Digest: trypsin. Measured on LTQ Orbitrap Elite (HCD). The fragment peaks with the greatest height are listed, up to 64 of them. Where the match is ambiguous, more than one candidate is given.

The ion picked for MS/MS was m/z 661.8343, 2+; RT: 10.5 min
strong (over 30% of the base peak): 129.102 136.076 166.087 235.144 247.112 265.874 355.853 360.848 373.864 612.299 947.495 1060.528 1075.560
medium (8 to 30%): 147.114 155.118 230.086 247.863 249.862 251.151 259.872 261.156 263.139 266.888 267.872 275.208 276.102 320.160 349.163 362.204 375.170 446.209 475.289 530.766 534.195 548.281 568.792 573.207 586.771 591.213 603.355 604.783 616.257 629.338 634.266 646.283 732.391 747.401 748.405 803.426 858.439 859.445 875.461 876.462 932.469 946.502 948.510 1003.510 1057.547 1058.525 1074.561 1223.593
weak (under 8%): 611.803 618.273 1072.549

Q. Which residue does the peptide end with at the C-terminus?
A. K = lysine.

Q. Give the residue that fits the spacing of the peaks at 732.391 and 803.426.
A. With a residue mass of 71.037, alanine (A) matches the gap of 71.035.

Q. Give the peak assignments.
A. 147.114 y1 | 275.208 y2 | 732.391 y6 | 803.426 y7 | 932.469 y8 | 1003.510 y9 | 1060.528 y10 | 530.766 y10(2+) | 1223.593 y11 | 612.299 y11(2+) | 263.139 b2 | 320.160 b3 | 129.102 y1-H2O | 235.144 a2 | 136.076 imm Y

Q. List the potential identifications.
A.
#1 VYGAEAEAQEKK - 99%

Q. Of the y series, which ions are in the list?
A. y1, y2, y6, y7, y8, y9, y10 and y11.

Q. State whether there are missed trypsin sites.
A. 1 left uncut: after K11.

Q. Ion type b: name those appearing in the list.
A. b2 and b3.

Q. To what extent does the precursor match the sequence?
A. From the calculated m/z, 661.8330, an error of +2.0 ppm follows.